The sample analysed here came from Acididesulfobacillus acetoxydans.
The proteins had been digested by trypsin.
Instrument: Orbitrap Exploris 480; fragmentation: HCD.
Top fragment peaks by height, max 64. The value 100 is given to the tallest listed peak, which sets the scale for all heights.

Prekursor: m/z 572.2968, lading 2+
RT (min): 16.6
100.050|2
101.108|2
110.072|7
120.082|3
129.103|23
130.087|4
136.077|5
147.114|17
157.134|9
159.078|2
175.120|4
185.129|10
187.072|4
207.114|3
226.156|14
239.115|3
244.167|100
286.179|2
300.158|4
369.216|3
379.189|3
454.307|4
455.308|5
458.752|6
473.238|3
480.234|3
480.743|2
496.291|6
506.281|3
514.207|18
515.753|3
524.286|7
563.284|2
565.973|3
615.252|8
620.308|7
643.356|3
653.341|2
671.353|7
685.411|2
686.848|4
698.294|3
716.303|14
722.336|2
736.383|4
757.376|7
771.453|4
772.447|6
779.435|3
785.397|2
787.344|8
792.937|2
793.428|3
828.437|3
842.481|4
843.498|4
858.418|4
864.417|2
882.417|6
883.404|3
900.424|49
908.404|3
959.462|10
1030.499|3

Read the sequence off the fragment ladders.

The 2+ precursor ion, m/z 572.2968, has neutral mass 1142.579 Da.

y-ion series, C-terminus onward, starting at 19.018 (water plus a proton):
y1 147.114: +128.096 = K
y2 244.167: +97.053 = P
y4 473.238: +229.071 = possibly D + N (order not shown)
y5 620.308: +147.070 = F
y7 858.418: +238.110 = possibly H + T (order not shown)
y8 959.462: +101.044 = T
y9 1030.499: +71.037 = A
From the end of the y ladder to the whole peptide (MH+): 113.09 = L/I

The b series is read from the N-terminus and starts from a proton (1.007):
b2 185.129: +184.122 = possibly A + L/I (order not shown)
b3 286.179: +101.050 = T
b5 524.286: +238.107 = possibly H + T (order not shown)
b6 671.353: +147.067 = F
b7 785.397: +114.044 = N
b8 900.424: +115.027 = D
Delta mass, final b ion to full peptide (MH+ minus water): 225.15 = possibly K + P (order not shown)

From these steps alone: LAT(238.107 Da)FNDPK. Each L may be isoleucine.

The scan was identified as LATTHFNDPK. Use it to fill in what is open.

TH accounts for the 238.107 gap (calc. 238.107).
Total: 1142.572 Da calculated, 1142.579 Da from the precursor.

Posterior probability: 99%
Fragment annotation:
147.114	y1
244.167	y2
473.238	y4
620.308	y5
379.189	y6²⁺
858.418	y7
959.462	y8
480.234	y8²⁺
1030.499	y9
515.753	y9²⁺
185.129	b2
286.179	b3
524.286	b5
671.353	b6
785.397	b7
900.424	b8
129.103	y1-H2O
130.087	y1-NH3
226.156	y2-H2O
369.216	b4-H2O
653.341	b6-H2O
882.417	b8-H2O
883.404	b8-NH3
157.134	a2
496.291	a5
643.356	a6
239.115	internal TH
514.207	internal HFND
101.108	imm(K)
110.072	imm(H)
120.082	imm(F)